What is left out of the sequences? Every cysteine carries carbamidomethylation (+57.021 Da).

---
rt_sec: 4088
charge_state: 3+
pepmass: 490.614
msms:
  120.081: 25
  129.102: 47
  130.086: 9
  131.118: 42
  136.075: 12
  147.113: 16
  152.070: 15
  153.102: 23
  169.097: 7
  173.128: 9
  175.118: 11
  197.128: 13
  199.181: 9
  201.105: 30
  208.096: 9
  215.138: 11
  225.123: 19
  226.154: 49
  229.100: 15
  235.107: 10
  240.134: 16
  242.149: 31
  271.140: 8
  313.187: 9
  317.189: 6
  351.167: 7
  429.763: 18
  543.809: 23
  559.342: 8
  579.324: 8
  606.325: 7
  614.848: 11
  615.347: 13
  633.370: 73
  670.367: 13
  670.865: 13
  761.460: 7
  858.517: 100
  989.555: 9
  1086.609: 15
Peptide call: LQAAPMPKPTLFR
Est. probability: 99%
Could also be: none
Mods: none | Molecular formula: C68H112N18O16S | Bond coverage: 8 of 12
Peak identities:
y7	858.517
y5	633.370
internal-PK	226.154
b2	242.149
internal-PM-CO	201.105
F immonium	120.081
y9++	543.809
b2-NH3	225.123
y7++	429.763
internal-AAP	240.134
internal-PM	229.100
y9	1086.609
y12-NH3++ 13C	670.865
y11++ 13C	615.347
internal-TL-H2O	197.128
y12-NH3++	670.367
y1	175.118
y11++	614.848
internal-TL	215.138
b3	313.187
y8	989.555
internal-QAA	271.140
y10++	579.324
internal-AP	169.097
y11-NH3++	606.325
y6	761.460
y5++	317.189

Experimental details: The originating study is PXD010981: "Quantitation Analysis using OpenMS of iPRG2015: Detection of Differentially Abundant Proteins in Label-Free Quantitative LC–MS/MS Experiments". Sample: Saccharomyces cerevisiae. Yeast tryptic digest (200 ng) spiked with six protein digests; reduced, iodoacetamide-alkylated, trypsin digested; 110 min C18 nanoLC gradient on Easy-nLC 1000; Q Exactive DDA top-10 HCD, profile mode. Recorded for this sample: strain: S288c (ATCC 204508); material: tryptic digest of whole cells with spiked-in protein digests; spike-in mixture: sample 1. Cleavage enzyme: trypsin. The spectra come from Q Exactive, and fragmentation was by HCD.